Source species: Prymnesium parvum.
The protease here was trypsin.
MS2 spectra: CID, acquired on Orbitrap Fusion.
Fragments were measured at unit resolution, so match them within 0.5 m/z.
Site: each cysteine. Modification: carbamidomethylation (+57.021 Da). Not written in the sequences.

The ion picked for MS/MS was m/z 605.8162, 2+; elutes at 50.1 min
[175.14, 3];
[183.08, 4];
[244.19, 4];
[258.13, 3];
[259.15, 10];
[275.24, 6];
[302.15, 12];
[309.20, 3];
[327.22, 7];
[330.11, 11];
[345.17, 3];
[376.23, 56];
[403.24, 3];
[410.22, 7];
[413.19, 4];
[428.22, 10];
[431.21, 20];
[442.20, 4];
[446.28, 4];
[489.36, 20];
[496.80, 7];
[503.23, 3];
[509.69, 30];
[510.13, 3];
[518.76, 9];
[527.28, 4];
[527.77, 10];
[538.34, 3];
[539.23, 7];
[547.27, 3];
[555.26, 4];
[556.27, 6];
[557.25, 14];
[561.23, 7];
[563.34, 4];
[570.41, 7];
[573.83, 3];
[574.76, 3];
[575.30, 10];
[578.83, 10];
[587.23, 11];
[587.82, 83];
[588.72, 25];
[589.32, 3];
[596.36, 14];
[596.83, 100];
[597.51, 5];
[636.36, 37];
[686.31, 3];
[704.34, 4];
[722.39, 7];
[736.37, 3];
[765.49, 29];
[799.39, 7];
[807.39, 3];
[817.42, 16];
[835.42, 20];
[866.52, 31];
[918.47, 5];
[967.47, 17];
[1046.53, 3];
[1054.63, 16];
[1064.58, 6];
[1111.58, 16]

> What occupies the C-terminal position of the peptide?
Lysine (K).

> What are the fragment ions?
275.24 is y2 +QK; 376.23 is y3 +T; 489.36 is y4 +I; 636.36 is y5 +F; 765.49 is y6 +E; 866.52 is y7 +T; 967.47 is y8 +T; 1054.63 is y9 +S; 527.77 is y9(2+); 1111.58 is y10 +G; 556.27 is y10(2+); 244.19 is b3 +VGS; 345.17 is b4 +T; 446.28 is b5 +T; 575.30 is b6 +E; 722.39 is b7 +F; 835.42 is b8 +I; 1064.58 is b10 +TQ; 258.13 is y2-17; 518.76 is y9-18(2+); 327.22 is b4-18; 428.22 is b5-18; 557.25 is b6-18; 704.34 is b7-18; 817.42 is b8-18; 918.47 is b9-18; 1046.53 is b10-18; 596.83 is precursor-18(2+)

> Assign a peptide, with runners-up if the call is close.
VGSTTEFITQK
Match probability: 0.99
Next best: none

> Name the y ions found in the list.
y2, y3, y4, y5, y6, y7, y8, y9 and y10.

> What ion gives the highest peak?
m/z 596.83 is assigned as precursor-18(2+), that is, the whole peptide after loss of water.

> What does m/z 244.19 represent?
That peak, m/z 244.19, is b3: the first 3 residues (VGS), charge 1+.